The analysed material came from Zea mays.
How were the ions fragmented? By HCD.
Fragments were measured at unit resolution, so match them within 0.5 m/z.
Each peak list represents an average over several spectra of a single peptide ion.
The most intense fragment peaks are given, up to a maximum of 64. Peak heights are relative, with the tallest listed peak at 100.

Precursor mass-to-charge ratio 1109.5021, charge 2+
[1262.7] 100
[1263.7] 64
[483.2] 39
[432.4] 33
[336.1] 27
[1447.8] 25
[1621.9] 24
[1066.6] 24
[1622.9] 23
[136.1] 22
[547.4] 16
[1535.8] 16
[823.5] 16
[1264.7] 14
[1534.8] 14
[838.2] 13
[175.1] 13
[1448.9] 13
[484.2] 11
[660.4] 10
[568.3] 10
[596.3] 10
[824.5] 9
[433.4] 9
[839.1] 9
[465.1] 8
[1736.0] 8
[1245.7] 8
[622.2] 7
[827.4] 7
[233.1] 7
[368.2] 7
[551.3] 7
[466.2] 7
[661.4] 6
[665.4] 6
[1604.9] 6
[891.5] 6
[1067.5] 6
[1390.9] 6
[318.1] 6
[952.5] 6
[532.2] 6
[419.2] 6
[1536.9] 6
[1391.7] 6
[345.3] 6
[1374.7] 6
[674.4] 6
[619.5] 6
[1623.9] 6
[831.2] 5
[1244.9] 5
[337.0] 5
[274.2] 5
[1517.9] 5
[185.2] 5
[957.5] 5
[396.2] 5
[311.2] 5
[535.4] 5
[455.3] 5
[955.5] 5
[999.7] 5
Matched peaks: 136.1 Y immonium | 175.1 y1 | 274.2 y2 | 318.1 b3-H2O | 336.1 b3 | 345.3 y3 | 432.4 y4 | 433.4 y4 M+1 | 455.3 a4 | 465.1 b4-H2O | 483.2 b4 | 484.2 b4 M+1 | 547.4 y5 | 568.3 a5 | 596.3 b5 | 660.4 y6 | 665.4 b6-H2O | 823.5 y7 | 824.5 y7 M+1 | 827.4 b8 | 952.5 y8 | 955.5 b9 | 1067.5 y9 | 1245.7 y11-H2O | 1263.7 y11 | 1264.7 y11 M+1 | 1374.7 y12-NH3 | 1517.9 y14-H2O | 1535.8 y14 | 1536.9 y14 M+1 | 1604.9 y15-H2O | 1622.9 y15 | 1623.9 y15 M+1 | 1736.0 y16
Best match: DGYM[Oxidation]ISSGQPVN[Deamidated]EYIDSAVR
Est. probability: 70%
Lower-ranked matches: DGYM[Oxidation]ISSGQ[Deamidated]PVNEYIDSAVR (confidence 25%)
Positional isomers that this scan does not fully resolve.